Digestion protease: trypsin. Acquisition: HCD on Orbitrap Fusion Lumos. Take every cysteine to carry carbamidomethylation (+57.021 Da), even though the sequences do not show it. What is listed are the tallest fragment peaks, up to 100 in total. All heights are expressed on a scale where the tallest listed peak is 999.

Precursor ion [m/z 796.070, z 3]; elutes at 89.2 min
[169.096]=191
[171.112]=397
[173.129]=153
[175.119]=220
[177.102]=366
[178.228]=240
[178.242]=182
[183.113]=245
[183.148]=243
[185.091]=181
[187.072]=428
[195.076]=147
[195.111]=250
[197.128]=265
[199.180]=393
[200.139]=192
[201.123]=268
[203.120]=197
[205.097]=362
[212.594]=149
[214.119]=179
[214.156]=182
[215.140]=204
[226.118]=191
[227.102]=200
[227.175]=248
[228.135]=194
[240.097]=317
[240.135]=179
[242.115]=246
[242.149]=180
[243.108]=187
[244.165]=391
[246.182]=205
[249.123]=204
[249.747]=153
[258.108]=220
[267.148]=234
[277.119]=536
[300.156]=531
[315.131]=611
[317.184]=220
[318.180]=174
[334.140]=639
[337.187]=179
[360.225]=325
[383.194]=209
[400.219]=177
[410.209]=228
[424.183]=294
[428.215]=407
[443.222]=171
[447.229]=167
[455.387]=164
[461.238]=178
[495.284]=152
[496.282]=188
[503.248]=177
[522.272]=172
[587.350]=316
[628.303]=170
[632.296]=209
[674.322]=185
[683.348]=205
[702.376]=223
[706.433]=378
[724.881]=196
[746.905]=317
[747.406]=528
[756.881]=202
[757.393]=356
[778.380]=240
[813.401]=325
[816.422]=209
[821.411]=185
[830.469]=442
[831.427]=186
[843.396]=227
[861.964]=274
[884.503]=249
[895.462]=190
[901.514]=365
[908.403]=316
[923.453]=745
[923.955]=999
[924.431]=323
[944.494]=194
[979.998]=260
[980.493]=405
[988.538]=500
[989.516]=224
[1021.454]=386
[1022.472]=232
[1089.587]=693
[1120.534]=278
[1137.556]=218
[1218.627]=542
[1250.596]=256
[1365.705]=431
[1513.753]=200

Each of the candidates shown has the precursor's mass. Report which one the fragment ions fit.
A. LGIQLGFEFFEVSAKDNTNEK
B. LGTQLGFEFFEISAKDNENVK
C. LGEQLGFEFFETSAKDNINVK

The answer is C. Matched b and y ions by option: 2 for A, 5 for B and 19 for C.

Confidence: firm
Peak labels: 171.112 b2, 246.182 y2, 300.156 b3, 315.131 GEQ internal, 318.180 LGF internal, 334.140 GFE internal, 360.225 y3, 400.219 a4, 410.209 b4-H2O, 424.183 FEF internal, 428.215 b4, 587.350 y5, 683.348 y12²⁺, 702.376 y6, 756.881 y13²⁺, 821.411 y14²⁺, 830.469 y7, 901.514 y8, 923.453 y16²⁺, 923.955 y16²⁺ 13C, 979.998 y17²⁺, 980.493 y17²⁺ 13C, 988.538 y9, 1089.587 y10, 1120.534 b20²⁺, 1218.627 y11, 1365.705 y12